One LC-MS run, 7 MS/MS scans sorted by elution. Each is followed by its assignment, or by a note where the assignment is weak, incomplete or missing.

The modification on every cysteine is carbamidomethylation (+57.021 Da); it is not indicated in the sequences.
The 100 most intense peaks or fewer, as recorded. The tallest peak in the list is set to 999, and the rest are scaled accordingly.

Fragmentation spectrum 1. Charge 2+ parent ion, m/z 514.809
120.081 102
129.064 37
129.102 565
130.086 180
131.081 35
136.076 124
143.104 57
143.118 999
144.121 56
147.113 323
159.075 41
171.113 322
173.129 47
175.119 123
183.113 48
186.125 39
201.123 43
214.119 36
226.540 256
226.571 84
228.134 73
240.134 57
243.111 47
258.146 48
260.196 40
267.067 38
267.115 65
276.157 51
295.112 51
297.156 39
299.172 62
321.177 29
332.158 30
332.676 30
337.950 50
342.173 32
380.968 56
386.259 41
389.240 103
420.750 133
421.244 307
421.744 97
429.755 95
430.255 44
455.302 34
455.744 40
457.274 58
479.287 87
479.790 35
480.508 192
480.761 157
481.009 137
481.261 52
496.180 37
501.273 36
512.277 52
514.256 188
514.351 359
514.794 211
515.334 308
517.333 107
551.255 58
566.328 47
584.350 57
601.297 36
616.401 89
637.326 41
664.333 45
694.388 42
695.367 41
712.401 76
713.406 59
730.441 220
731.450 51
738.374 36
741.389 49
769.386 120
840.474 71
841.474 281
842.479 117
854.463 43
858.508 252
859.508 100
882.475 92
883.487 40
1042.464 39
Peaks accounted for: [(129.102, "y1-18"), (130.086, "y1-17"), (143.118, "a2"), (144.121, "a2 iso1"), (147.113, "y1"), (171.113, "b2"), (186.125, "internal NV-28"), (214.119, "internal NV"), (228.134, "internal VQ"), (243.111, "internal QN"), (258.146, "y2-18"), (276.157, "y2"), (299.172, "b3"), (389.240, "y3"), (420.750, "y7-18^2+"), (421.244, "y7-17^2+"), (421.744, "y7-17^2+ iso1"), (429.755, "y7^2+"), (430.255, "y7^2+ iso1"), (479.287, "y8^2+"), (479.790, "y8^2+ iso1"), (512.277, "b5"), (517.333, "y4"), (616.401, "y5"), (730.441, "y6"), (731.450, "y6 iso1"), (841.474, "y7-17"), (842.479, "y7-17 iso1"), (858.508, "y7"), (859.508, "y7 iso1")]
Sequence: AVQNVKLEK 99%

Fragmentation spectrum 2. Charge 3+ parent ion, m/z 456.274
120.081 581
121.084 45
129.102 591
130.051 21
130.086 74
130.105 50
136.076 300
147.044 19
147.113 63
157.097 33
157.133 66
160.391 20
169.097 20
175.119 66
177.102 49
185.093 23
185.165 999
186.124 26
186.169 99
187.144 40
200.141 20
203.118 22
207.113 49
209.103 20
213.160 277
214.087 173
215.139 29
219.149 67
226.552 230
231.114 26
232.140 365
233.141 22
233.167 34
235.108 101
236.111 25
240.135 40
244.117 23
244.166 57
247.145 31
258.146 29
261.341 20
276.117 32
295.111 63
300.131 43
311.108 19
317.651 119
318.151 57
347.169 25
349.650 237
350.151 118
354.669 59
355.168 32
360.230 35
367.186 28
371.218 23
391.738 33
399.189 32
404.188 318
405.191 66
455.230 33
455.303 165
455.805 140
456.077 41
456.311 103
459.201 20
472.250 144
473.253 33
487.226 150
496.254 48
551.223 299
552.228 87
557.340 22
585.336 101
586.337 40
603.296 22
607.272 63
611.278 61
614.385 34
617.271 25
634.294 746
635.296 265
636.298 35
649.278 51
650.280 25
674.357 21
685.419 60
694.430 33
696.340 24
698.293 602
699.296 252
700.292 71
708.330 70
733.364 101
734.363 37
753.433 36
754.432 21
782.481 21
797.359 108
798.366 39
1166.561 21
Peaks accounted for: [(129.102, "y1-18"), (130.086, "y1-17"), (130.105, "y1-18 iso1"), (147.113, "y1"), (244.166, "y2"), (391.738, "y7^2+"), (472.250, "b4"), (473.253, "b4 iso1"), (557.340, "a5"), (585.336, "b5"), (586.337, "b5 iso1"), (614.385, "y5"), (685.419, "y6"), (753.433, "b7"), (754.432, "b7 iso1"), (782.481, "y7")]
Sequence: SRVELPALEKPK 75%

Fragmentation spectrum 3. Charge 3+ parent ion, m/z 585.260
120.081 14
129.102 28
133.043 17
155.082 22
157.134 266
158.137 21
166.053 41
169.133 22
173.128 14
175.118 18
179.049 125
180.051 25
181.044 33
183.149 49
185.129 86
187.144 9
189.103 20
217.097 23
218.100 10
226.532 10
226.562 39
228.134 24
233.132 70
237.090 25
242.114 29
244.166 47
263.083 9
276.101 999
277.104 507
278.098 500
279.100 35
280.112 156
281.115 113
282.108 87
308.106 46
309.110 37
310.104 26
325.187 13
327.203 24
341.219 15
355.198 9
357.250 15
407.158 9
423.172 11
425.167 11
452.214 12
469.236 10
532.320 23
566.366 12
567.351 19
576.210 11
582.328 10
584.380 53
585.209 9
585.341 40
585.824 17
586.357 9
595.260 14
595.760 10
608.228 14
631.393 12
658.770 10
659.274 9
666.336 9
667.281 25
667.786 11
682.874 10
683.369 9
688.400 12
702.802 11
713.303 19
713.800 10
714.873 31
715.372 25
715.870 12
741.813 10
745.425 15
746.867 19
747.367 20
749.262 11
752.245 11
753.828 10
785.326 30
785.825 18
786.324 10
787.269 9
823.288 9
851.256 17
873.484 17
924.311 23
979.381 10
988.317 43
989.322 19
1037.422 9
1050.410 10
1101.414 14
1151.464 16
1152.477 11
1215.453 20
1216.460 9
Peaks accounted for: [(133.043, "imm(C(cam))"), (157.134, "a2"), (158.137, "a2 iso1"), (166.053, "y1"), (185.129, "b2"), (237.090, "y2"), (244.166, "a3"), (576.210, "y5"), (608.228, "y10^2+"), (713.303, "y12^2+"), (713.800, "y12^2+ iso1"), (741.813, "y13^2+"), (785.326, "y14^2+"), (785.825, "y14^2+ iso1"), (786.324, "y14^2+ iso2"), (787.269, "y7-64"), (851.256, "y7"), (988.317, "y8"), (989.322, "y8 iso1"), (1101.414, "y9"), (1215.453, "y10"), (1216.460, "y10 iso1")]
Sequence: ALSGPINIHCDHSDAM(ox) 98%

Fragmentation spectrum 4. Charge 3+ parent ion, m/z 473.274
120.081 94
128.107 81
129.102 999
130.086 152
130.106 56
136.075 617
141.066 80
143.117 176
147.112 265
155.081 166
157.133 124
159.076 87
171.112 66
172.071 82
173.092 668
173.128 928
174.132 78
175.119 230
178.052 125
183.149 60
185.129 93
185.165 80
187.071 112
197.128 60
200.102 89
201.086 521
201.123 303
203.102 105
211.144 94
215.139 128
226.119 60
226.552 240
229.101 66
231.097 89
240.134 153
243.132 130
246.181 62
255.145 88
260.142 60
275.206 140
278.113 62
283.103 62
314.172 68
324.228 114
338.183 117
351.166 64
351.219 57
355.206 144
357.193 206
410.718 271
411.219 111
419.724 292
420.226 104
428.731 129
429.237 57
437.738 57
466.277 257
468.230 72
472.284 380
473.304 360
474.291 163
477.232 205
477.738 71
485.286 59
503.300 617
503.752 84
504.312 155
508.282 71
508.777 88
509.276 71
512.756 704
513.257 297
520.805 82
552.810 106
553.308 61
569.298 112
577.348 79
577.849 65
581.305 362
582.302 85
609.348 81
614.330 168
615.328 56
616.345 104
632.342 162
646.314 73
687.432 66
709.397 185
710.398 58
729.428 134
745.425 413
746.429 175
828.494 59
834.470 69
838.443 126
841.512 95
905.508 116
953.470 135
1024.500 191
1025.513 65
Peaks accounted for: [(129.102, "y1-18"), (130.086, "y1-17"), (130.106, "y1-18 iso1"), (147.112, "y1"), (173.128, "a2"), (174.132, "a2 iso1"), (201.123, "b2"), (508.282, "y9-18^2+"), (508.777, "y9-17^2+"), (509.276, "y9-17^2+ iso1"), (520.805, "y10-64^2+"), (552.810, "y10^2+"), (553.308, "y10^2+ iso1"), (577.348, "y11-64^2+"), (577.849, "y11-64^2+ iso1"), (609.348, "y11^2+"), (687.432, "y6"), (834.470, "y7"), (841.512, "y8-64"), (905.508, "y8")]
Sequence: TVLAQAM(ox)IKEGLK 95%

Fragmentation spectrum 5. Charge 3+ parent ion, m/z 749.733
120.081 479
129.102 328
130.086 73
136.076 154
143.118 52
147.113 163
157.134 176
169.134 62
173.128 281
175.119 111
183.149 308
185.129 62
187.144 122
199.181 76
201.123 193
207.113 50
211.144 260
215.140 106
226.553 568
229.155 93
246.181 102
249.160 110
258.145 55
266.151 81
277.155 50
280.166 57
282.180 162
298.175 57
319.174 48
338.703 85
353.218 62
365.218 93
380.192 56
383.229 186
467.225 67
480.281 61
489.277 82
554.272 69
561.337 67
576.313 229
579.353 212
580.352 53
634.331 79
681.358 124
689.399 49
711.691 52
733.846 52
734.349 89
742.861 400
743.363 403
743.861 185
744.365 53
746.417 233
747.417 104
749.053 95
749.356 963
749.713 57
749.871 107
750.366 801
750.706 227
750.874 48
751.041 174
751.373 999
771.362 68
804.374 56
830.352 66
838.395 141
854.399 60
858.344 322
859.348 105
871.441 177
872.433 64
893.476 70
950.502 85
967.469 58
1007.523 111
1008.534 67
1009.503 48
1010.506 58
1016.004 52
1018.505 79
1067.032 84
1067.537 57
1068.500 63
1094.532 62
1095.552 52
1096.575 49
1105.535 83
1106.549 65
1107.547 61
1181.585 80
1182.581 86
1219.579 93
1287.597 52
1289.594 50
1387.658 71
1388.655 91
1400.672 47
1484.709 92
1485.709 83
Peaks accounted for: [(120.081, "imm(F)"), (129.102, "y1-18"), (130.086, "y1-17"), (136.076, "imm(Y)"), (147.113, "y1"), (157.134, "a2"), (185.129, "b2"), (229.155, "y2-17"), (246.181, "y2"), (258.145, "internal SAV"), (266.151, "internal PPA"), (280.166, "internal TPV-18"), (282.180, "b3"), (298.175, "internal TPV"), (365.218, "internal VPPA"), (380.192, "internal PPAN"), (383.229, "internal PLAT"), (467.225, "internal PPANS"), (480.281, "internal PLATP"), (576.313, "internal PVPPAN"), (579.353, "internal PLATPV"), (580.352, "internal PLATPV iso1"), (681.358, "y6"), (733.846, "y13-18^2+"), (734.349, "y13-17^2+"), (742.861, "y13^2+"), (743.363, "y13^2+ iso1"), (743.861, "y13^2+ iso2"), (744.365, "y13^2+ iso3"), (854.399, "y7-17"), (871.441, "y7"), (1018.505, "y8"), (1105.535, "y9"), (1219.579, "y10"), (1387.658, "y12"), (1388.655, "y12 iso1"), (1484.709, "y13"), (1485.709, "y13 iso1")]
Sequence: AIPLATPVPPANSFW(kyn)YNSAVK 90%

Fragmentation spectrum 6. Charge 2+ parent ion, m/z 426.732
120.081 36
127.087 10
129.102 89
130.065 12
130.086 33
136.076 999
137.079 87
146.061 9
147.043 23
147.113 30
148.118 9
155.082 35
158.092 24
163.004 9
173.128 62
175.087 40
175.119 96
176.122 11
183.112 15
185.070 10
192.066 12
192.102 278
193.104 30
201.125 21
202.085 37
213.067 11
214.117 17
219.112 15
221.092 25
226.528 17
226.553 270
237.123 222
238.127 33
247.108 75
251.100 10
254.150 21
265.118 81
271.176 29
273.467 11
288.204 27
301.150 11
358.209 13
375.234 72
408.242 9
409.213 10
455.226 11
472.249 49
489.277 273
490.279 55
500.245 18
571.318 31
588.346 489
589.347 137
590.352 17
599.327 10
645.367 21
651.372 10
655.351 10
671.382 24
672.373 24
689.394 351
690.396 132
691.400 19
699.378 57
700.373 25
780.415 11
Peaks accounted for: [(136.076, "imm(Y)"), (137.079, "imm(Y) iso1"), (158.092, "y1-17"), (173.128, "internal TV-28"), (175.119, "y1"), (176.122, "y1 iso1"), (183.112, "internal TV-18"), (201.125, "internal TV"), (214.117, "internal VN"), (237.123, "a2"), (238.127, "a2 iso1"), (247.108, "b2-18"), (265.118, "b2"), (271.176, "y2-17"), (288.204, "y2"), (301.150, "internal VNS"), (358.209, "y3-17"), (375.234, "y3"), (472.249, "y4-17"), (489.277, "y4"), (490.279, "y4 iso1"), (571.318, "y5-17"), (588.346, "y5"), (589.347, "y5 iso1"), (590.352, "y5 iso2"), (671.382, "y6-18"), (672.373, "y6-17"), (689.394, "y6"), (690.396, "y6 iso1"), (691.400, "y6 iso2")]
Sequence: YTVNSLR 99%

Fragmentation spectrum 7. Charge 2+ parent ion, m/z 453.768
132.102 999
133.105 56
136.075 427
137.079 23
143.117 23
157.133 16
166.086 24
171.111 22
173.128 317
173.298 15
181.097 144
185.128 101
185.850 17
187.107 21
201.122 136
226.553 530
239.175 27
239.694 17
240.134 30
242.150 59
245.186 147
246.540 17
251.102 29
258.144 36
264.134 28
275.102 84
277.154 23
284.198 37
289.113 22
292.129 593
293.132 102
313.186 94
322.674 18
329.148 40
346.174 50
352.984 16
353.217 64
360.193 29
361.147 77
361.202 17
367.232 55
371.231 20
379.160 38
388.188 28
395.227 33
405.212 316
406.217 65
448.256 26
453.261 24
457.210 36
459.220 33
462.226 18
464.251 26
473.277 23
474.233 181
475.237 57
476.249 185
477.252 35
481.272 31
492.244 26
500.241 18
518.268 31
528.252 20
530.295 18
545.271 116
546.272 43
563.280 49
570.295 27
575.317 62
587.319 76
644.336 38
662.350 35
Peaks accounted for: [(132.102, "y1"), (133.105, "y1 iso1"), (136.075, "imm(Y)"), (137.079, "imm(Y) iso1"), (143.117, "internal AV-28"), (157.133, "internal LA-28"), (171.111, "internal AV"), (173.128, "internal SL-28"), (185.128, "internal LA"), (187.107, "internal VS"), (201.122, "internal SL"), (240.134, "internal AVS-18"), (242.150, "internal QL"), (245.186, "y2"), (258.144, "internal AVS"), (264.134, "a2"), (275.102, "b2-17"), (284.198, "internal LAV"), (292.129, "b2"), (293.132, "b2 iso1"), (313.186, "internal QLA"), (371.231, "internal LAVS"), (388.188, "b3-17"), (405.212, "b3"), (406.217, "b3 iso1"), (448.256, "a4"), (459.220, "b4-17"), (476.249, "b4"), (477.252, "b4 iso1"), (575.317, "b5"), (644.336, "b6-18"), (662.350, "b6")]
Sequence: YQLAVSLL 98%

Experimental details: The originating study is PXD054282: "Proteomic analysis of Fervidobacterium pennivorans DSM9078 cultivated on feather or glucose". Source species: Fervidobacterium pennivorans DSM 9078. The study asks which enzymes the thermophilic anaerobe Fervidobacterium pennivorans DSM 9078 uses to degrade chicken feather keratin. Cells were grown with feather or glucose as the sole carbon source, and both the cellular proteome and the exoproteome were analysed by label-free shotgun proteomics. Sample details: strain: DSM 9078; genome: CP003260. The enzyme used for digestion was trypsin. Mass spectrometer used: Orbitrap Exploris 480.